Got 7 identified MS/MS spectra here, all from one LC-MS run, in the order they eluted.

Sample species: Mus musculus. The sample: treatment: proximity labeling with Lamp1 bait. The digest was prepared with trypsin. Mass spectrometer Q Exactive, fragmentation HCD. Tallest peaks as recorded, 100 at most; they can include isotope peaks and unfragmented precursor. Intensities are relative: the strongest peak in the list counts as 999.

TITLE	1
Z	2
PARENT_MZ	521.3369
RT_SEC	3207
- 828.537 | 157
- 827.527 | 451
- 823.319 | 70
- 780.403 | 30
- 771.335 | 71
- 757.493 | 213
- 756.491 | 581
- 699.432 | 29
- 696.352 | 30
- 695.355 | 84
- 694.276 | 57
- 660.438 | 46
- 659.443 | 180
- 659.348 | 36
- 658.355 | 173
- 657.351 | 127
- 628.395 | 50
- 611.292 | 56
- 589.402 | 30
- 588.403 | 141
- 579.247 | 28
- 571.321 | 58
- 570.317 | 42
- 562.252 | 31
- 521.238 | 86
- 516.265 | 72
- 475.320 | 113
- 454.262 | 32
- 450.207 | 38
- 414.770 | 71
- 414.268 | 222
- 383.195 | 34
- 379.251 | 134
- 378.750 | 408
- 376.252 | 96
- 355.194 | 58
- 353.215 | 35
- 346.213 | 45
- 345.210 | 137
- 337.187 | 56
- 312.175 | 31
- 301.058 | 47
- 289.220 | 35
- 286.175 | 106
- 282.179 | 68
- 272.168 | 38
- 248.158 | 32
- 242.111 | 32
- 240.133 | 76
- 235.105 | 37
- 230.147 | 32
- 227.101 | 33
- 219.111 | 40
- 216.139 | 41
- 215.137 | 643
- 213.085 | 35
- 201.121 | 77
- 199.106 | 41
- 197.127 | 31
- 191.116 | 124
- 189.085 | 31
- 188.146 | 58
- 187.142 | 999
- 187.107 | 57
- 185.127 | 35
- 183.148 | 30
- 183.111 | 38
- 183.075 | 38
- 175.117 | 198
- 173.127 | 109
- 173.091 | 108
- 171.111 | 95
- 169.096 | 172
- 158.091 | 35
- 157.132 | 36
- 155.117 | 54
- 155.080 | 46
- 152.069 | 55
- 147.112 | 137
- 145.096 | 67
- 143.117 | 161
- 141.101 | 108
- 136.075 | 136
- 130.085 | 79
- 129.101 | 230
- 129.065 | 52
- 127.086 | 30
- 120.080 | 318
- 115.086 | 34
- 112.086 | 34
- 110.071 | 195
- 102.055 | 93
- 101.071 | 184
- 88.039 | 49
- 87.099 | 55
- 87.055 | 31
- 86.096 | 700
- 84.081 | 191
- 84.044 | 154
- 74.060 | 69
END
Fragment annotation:
a2	187.14
immonium L/I	86.10
b2	215.14
y7	756.49
y8	827.53
y7++	378.75
y1-H2O	129.10
y8++	414.27
y7 M+1	757.49
immonium K-NH3	84.08
y6	659.44
int AP	169.10
y8 M+1	828.54
y5	588.40
y1	147.11
y7++ M+1	379.25
y4	475.32
int AP-CO	141.10
b3	286.18
y3	376.25
y1-NH3	130.09
int APA	240.13
y8++ M+1	414.77
a1	74.06
int IAP	282.18
a2 M+1	188.15
int VS	187.11
immonium L/I M+1	87.10
b2 M+1	216.14
int IA-CO	157.13
int IAPA	353.22
int IA	185.13
y2	289.22
int SK(+14.02)	230.15
b5	454.26
b2-H2O	197.13
y5 M+1	589.40
Potential peptides:
  TIAPALVSK(+14.02)K [strong, 90%]
Bonds covered: 8 of 9

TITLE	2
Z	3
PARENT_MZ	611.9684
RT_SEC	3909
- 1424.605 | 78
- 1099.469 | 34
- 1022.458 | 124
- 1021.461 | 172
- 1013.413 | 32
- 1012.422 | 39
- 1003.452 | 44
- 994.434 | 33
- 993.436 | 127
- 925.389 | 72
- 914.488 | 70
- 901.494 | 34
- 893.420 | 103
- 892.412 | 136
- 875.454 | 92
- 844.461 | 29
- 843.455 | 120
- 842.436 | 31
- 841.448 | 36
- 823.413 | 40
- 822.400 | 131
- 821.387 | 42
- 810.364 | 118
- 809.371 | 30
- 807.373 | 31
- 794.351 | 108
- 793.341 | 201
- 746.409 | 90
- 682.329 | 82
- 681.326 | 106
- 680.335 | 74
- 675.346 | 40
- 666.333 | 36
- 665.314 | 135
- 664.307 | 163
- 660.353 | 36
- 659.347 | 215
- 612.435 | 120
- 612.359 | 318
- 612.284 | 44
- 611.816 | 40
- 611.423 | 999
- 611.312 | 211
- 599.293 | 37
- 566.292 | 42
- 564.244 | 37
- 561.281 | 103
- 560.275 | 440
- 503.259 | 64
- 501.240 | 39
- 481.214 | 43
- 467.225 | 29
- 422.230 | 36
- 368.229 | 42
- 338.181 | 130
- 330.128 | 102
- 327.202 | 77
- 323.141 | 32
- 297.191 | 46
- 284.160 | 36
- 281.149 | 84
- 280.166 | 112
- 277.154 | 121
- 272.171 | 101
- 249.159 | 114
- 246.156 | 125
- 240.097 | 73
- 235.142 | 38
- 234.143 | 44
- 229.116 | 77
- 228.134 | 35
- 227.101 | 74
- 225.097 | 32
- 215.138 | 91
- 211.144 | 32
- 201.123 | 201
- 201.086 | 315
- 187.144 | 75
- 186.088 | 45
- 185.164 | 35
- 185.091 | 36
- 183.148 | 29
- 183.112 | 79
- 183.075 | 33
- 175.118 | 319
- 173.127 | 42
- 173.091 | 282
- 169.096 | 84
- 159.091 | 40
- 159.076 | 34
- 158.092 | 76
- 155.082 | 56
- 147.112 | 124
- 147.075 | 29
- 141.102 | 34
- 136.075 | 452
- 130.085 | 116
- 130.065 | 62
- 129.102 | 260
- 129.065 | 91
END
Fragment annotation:
immonium Y	136.08
y1	175.12
y6-NH3	793.34
y2	338.18
y6	810.36
y6-NH3 M+1	794.35
y5	681.33
y5 M+1	682.33
y12	1424.61
y1-NH3	158.09
y7	925.39
int PAK	297.19
b15-H2O++	821.39
y4	566.29
b7++	368.23
b13-H2O++	675.35
y8	1012.42
y9	1099.47
b2	211.14
y3	467.23
a2	183.15
Potential peptides:
  LPAKPEVSSDEDVQ(+0.98)YR [very strong, 99%]
Bonds covered: 11 of 15
Organism: Mus musculus

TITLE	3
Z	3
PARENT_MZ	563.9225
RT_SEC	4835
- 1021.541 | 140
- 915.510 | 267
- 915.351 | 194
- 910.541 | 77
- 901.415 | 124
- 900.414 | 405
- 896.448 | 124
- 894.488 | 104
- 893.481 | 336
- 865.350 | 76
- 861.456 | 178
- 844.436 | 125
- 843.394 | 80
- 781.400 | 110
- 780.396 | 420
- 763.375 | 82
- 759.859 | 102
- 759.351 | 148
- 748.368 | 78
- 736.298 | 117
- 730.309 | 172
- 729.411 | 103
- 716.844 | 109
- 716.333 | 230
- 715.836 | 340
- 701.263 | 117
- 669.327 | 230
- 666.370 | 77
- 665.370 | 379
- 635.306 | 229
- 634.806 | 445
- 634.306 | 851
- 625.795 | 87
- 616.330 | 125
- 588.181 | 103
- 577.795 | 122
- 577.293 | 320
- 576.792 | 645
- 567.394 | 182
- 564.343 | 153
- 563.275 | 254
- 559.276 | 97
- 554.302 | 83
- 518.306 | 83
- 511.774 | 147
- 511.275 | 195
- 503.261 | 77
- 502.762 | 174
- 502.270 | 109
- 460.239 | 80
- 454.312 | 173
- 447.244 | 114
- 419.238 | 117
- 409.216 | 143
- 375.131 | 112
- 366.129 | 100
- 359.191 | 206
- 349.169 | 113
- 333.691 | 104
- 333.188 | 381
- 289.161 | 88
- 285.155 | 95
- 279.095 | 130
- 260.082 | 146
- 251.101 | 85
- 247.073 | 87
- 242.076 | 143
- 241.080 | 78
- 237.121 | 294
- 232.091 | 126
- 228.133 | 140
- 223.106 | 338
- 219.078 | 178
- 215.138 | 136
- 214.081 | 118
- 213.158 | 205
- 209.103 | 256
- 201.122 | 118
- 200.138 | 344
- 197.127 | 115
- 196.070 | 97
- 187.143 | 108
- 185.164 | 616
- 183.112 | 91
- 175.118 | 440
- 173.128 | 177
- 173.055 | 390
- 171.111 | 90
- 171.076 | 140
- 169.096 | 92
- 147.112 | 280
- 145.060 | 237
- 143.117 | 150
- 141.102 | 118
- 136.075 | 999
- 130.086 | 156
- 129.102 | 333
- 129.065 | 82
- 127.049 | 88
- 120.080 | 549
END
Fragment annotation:
immonium Y	136.08
y10++	634.31
y9++	576.79
immonium F	120.08
y10++ M+1	634.81
y1	175.12
y6	780.40
b2	173.06
y5++	333.19
y5	665.37
y11++	715.84
int SY-CO	223.11
y7	893.48
y9++ M+1	577.29
a2	145.06
y11++ M+1	716.33
y10++ M+2	635.31
y8++	511.28
int DM-CO	219.08
y8-NH3++	502.76
y12++	759.35
y8++ M+1	511.77
b3-H2O	242.08
y3	409.22
y8	1021.54
int YD	279.10
a3	232.09
y9++ M+2	577.80
y7++	447.24
int DMQ	375.13
y6 M+1	781.40
y8-H2O++	502.27
y5++ M+1	333.69
y7 M+1	894.49
y12++ M+1	759.86
int SYD	366.13
y10-NH3++	625.80
int DM	247.07
int SY	251.10
y6-NH3	763.38
y5 M+1	666.37
y8-NH3++ M+1	503.26
Potential peptides:
  DGSYDMQIDNK(+14.02)SFR [strong, 90%]
Bonds covered: 10 of 13
Organism: Mus musculus

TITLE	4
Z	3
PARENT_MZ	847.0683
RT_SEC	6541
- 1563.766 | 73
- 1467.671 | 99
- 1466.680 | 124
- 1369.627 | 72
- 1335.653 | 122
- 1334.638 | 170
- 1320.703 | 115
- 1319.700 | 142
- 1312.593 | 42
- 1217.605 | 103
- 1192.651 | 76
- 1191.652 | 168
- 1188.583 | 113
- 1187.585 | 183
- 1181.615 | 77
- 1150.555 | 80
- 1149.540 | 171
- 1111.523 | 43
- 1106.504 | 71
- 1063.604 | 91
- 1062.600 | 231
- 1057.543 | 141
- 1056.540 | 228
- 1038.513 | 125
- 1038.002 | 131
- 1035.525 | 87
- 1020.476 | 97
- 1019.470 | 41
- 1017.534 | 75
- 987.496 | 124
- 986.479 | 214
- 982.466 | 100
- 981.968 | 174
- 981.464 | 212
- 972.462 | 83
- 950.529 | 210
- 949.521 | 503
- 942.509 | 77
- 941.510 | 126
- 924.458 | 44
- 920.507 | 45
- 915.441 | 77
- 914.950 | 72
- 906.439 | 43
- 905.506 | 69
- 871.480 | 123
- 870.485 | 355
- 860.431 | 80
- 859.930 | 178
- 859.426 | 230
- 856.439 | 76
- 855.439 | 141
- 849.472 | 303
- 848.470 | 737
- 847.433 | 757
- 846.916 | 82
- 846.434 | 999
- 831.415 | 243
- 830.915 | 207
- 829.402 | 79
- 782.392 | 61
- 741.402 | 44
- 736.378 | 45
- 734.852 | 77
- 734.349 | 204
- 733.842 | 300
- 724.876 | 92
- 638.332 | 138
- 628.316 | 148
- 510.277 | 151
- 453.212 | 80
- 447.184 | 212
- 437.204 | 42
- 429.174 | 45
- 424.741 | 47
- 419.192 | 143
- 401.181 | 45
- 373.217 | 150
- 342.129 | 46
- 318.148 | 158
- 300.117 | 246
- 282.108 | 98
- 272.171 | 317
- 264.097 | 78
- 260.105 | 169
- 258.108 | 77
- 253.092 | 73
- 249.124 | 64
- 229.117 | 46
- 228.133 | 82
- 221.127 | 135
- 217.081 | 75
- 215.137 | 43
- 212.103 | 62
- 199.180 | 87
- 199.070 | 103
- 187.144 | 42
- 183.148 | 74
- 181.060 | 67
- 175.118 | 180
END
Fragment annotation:
y8	949.52
y2	272.17
b3-H2O	300.12
y14++ M+1	831.42
y9	1062.60
y15++	859.43
b4-H2O	447.18
y17++	981.46
y8 M+1	950.53
y14++	830.92
y1	175.12
y15++ M+1	859.93
y17++ M+1	981.97
y10	1191.65
y4	510.28
y3	373.22
y11	1319.70
y5	638.33
y18++	1038.00
y11 M+1	1320.70
b2-H2O	199.07
y17++ M+2	982.47
y12++	724.88
y9 M+1	1063.60
y17-H2O++	972.46
y15++ M+2	860.43
y10 M+1	1192.65
b2	217.08
y13	1563.77
y16-H2O++	914.95
y13++	782.39
y7++	424.74
int PN(+0.98)E	342.13
y19++	1111.52
Potential peptides:
  ESTFLDEGPN(+0.98)EQEITPLQHTPR [very strong, 99%]
Bonds covered: 18 of 21
Organism: Mus musculus

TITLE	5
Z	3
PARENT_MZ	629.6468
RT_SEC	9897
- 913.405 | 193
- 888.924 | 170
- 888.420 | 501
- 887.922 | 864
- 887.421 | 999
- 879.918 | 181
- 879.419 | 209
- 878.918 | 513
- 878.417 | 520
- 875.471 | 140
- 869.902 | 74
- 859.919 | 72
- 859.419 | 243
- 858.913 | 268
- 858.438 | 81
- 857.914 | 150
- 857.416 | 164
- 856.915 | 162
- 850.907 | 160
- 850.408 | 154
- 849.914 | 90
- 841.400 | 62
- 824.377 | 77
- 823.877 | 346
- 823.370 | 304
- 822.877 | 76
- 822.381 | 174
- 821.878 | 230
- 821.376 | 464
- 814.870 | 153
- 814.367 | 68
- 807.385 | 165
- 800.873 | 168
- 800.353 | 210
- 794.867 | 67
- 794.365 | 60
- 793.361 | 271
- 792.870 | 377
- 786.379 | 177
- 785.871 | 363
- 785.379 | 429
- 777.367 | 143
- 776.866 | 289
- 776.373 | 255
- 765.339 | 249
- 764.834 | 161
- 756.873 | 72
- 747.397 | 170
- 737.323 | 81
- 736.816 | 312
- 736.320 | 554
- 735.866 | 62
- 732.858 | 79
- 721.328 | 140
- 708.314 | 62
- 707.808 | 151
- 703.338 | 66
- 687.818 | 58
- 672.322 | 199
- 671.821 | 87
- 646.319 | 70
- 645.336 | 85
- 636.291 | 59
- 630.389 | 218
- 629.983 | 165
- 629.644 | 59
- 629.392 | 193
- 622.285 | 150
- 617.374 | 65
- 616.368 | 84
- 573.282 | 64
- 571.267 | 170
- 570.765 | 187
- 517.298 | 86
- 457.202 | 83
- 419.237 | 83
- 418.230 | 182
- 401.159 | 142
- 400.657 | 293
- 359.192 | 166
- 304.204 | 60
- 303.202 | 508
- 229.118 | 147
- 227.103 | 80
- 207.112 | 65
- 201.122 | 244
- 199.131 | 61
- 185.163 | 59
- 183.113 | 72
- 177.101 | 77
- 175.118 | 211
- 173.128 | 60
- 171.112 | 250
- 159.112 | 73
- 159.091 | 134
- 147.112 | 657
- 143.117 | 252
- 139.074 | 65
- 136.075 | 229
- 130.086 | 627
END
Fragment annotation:
y16++	887.42
y16++ M+1	887.92
y1	147.11
y1-NH3	130.09
y16-H2O++	878.42
y16-H2O++ M+1	878.92
y3	303.20
y16++ M+2	888.42
y14++	785.38
y14-NH3++	776.87
y15++	858.91
y14-H2O++	776.37
a2	143.12
b2	171.11
int VE-CO	201.12
y15++ M+1	859.42
y16-H2O++ M+2	879.42
b8	913.41
y4	418.23
y16-H2O++ M+3	879.92
y16++ M+3	888.92
y7	747.40
y15-NH3++ M+1	850.91
y15-NH3++	850.41
int VE	229.12
y14-NH3++ M+1	777.37
y8	875.47
y15-H2O++	849.91
y5	517.30
y6	616.37
y4 M+1	419.24
y8-NH3	858.44
y13-H2O++	732.86
y15++ M+2	859.92
y6 M+1	617.37
y3 M+1	304.20
prec+++	629.64
Potential peptides:
  LGFSEVELVQMVVDGVK and a calcium ion in place of two protons (+37.947 Da), position not fixed by the fragments [strong, 90%]
Organism: Mus musculus

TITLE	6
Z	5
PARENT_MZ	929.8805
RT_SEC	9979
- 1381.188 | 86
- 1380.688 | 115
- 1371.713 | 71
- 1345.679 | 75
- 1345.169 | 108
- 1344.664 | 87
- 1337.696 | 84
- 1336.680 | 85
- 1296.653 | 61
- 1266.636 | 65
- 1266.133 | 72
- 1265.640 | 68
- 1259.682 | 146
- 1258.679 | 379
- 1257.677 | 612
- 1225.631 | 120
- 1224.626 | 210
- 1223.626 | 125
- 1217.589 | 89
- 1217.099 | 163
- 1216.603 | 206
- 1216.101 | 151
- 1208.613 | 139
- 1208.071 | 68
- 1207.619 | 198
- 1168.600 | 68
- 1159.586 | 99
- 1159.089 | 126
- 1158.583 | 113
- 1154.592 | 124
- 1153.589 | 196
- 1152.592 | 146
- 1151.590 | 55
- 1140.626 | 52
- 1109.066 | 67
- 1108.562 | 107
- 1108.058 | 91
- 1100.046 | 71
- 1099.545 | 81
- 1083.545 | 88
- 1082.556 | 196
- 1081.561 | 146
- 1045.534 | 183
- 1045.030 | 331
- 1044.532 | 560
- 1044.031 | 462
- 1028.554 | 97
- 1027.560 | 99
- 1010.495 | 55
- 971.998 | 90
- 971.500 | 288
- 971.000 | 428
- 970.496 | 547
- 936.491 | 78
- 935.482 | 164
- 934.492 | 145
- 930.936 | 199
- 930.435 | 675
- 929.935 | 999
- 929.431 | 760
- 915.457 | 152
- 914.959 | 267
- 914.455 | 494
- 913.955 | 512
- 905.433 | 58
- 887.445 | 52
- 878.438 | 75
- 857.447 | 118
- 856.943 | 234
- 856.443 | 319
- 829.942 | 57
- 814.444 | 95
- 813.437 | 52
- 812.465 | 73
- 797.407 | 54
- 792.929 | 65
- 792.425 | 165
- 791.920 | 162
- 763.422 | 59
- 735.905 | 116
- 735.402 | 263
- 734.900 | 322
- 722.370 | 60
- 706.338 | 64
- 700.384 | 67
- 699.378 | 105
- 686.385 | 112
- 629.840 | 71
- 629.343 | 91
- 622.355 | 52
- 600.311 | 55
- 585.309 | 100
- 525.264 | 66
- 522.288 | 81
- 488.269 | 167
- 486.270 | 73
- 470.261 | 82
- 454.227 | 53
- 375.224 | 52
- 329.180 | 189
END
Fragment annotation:
y17++ M+1	1044.53
y16++	970.50
y15++	913.96
y15++ M+1	914.46
y17++	1044.03
y16++ M+1	971.00
y17++ M+2	1045.03
y12++	734.90
y14++	856.44
y16++ M+2	971.50
y15++ M+2	914.96
y12++ M+1	735.40
y14++ M+1	856.94
y20++ M+1	1216.60
b3	329.18
y17++ M+3	1045.53
y13++ M+1	792.43
y20++ M+2	1217.10
y13++	791.92
y15++ M+3	915.46
y20++	1216.10
y19++ M+1	1159.09
y14++ M+2	857.45
y12++ M+2	735.91
y19++	1158.58
b6	686.39
y23++ M+1	1345.17
y18++ M+1	1108.56
int PFLQNV	699.38
y5	585.31
b9	1027.56
y19++ M+2	1159.59
b9 M+1	1028.55
b7	814.44
y18++	1108.06
y16++ M+3	972.00
y23++	1344.66
y18-NH3++	1099.55
y23++ M+2	1345.68
int PFLQ	486.27
y21++ M+1	1266.13
y18-NH3++ M+1	1100.05
y21++	1265.64
int PFLQNV M+1	700.38
y18++ M+2	1109.07
y21++ M+2	1266.64
y13++ M+2	792.93
y15-NH3++	905.43
int PFLQN	600.31
b7-NH3	797.41
int NPEL	454.23
b10	1140.63
Potential peptides:
  TNIPFLQNVLNNQQFLAGTVDTQFIDENPELFQLRPAQNR as its M+2 isotope [strong, 90%]
Bonds covered: 17 of 39

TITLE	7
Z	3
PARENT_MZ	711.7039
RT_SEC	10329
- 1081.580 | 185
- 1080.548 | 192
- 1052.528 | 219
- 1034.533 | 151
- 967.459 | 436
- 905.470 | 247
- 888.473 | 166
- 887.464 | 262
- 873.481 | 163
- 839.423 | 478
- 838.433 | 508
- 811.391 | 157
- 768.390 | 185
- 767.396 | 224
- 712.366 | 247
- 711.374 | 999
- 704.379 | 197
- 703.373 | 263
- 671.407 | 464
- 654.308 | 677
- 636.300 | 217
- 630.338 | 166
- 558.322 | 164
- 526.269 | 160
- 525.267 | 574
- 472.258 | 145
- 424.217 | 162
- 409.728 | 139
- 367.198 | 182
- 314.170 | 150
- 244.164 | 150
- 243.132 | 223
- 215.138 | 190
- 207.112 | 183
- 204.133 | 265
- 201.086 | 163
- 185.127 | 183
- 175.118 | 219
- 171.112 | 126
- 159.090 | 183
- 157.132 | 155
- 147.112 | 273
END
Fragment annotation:
y6	654.31
y5	525.27
y8	838.43
b6	671.41
y9	967.46
y1	147.11
y2	204.13
b8-H2O	887.46
b8	905.47
y7	767.40
int LE	243.13
b9	1052.53
y6-H2O	636.30
y10	1080.55
int LE-CO	215.14
int AL	185.13
y3	367.20
b8-H2O M+1	888.47
b5	558.32
int EA	201.09
y4	424.22
y5 M+1	526.27
int AL-CO	157.13
b9-H2O	1034.53
int LEA	314.17
Potential peptides:
  IPTVFLM(+15.99)SFLEALETGYGK as its M+1 isotope [very strong, 98%]
Bonds covered: 13 of 18
Organism: Mus musculus